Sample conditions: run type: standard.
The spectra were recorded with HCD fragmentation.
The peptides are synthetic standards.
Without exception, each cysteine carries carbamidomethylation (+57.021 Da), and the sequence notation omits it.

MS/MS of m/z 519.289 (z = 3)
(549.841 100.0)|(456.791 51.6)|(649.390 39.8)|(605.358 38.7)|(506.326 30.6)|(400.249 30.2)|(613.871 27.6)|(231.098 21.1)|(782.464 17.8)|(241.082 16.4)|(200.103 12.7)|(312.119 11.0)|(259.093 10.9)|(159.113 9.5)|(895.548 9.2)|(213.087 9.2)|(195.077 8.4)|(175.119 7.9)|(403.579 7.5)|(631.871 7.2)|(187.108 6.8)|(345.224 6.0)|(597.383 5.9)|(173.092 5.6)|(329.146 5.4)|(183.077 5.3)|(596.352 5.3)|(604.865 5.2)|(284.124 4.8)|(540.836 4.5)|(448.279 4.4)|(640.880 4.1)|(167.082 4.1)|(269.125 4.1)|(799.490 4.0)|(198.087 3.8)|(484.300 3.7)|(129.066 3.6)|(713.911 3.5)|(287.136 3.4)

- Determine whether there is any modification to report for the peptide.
  None to report.

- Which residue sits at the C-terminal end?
  Arginine, R.

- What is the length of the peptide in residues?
  It has 14 residues.

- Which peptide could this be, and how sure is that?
  EEAQSVLGQLRLGR
Posterior probability: 99%

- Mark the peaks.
  int. SV-CO: 159.11
y1: 175.12
int. SV: 187.11
int. AQ: 200.10
a2: 231.10
b2-H2O: 241.08
b2: 259.09
int. AQS-H2O: 269.13
int. AQS: 287.14
b3-H2O: 312.12
int. EAQ: 329.15
y3: 345.22
y7^2: 400.25
y8-NH3^2: 448.28
y8^2: 456.79
y4-NH3: 484.30
y9^2: 506.33
y10-H2O^2: 540.84
y10^2: 549.84
y5-NH3: 597.38
y11-H2O^2: 604.87
y11-NH3^2: 605.36
y11^2: 613.87
y12-NH3^2: 640.88
y12^2: 649.39
y13^2: 713.91
y7-NH3: 782.46
y7: 799.49
y8-NH3: 895.55

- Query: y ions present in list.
  y1, y3, y7, y8, y9, y10, y11, y12 and y13.

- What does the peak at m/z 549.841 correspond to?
  m/z 549.841: y10^2, the last 10 residues (SVLGQLRLGR), charge 2+.